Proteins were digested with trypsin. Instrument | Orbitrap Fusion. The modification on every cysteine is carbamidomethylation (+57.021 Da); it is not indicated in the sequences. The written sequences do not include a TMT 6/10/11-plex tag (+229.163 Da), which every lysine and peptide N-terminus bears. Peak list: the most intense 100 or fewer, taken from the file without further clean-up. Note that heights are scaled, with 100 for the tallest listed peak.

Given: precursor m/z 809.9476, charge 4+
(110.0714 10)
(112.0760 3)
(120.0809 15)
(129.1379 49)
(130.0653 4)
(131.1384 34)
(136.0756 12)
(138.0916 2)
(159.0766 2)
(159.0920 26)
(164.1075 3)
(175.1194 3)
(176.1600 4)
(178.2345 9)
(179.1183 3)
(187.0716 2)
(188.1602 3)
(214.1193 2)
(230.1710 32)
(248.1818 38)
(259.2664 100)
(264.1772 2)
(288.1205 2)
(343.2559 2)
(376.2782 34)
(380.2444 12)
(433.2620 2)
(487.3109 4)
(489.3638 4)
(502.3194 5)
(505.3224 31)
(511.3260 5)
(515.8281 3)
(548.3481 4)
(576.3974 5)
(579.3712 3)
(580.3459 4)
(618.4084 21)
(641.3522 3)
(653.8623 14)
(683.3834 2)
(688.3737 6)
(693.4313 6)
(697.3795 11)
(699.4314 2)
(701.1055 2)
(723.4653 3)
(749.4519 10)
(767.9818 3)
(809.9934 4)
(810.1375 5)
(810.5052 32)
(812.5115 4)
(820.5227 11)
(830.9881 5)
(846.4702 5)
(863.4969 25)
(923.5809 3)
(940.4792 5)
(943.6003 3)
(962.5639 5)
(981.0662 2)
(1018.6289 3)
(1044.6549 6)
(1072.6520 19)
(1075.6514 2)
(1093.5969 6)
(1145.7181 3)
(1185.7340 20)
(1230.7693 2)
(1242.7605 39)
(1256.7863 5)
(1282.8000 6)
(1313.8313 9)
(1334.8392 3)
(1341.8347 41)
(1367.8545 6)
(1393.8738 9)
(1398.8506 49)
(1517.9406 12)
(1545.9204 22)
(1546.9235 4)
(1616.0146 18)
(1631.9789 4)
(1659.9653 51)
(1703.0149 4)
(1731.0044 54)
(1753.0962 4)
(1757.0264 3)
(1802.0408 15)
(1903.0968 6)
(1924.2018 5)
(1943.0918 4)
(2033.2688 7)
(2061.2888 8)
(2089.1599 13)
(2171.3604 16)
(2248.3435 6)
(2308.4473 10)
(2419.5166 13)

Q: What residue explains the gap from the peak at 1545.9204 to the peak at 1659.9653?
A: Observed difference: 114.0449. Matching residue: asparagine (N). Residue mass: 114.0429.

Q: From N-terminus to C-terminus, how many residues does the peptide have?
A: Peptide length = 23 residues.

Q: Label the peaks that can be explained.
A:
* 376.2782 = y1 +K
* 505.3224 = y2 +E
* 618.4084 = y3 +I
* 749.4519 = y4 +M
* 863.4969 = y5 +N
* 962.5639 = y6 +V
* 343.2559 = b1 +L
* 943.6003 = b4 +KNE
* 1072.6520 = b5 +E
* 1185.7340 = b6 +I
* 1242.7605 = b7 +G
* 1341.8347 = b8 +V
* 1398.8506 = b9 +G
* 1545.9204 = b10 +F
* 1659.9653 = b11 +N
* 1731.0044 = b12 +A
* 1802.0408 = b13 +A
* 1903.0968 = b14 +T
* 2089.1599 = b16 +GE
* 487.3109 = y2-H2O
* 846.4702 = y5-NH3
* 1943.0918 = b15-NH3
* 1044.6549 = a5
* 1313.8313 = a8
* 1631.9789 = a11
* 1703.0149 = a12
* 159.0766 = int. TG
* 187.0716 = int. GE
* 214.1193 = int. VN
* 288.1205 = int. TGE
* 120.0809 = imm F
* 159.0920 = imm W
* 230.1710 = tag ion
* 129.1379 = tag reporter
* 131.1384 = tag reporter
* 1546.9235 = b10 isotope

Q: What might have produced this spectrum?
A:
#1 LKNEEIGVGFNAATGEWVNMIEK (confidence 99%)

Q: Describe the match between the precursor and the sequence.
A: Referenced to the computed m/z of 809.9453, the error is +2.9 ppm.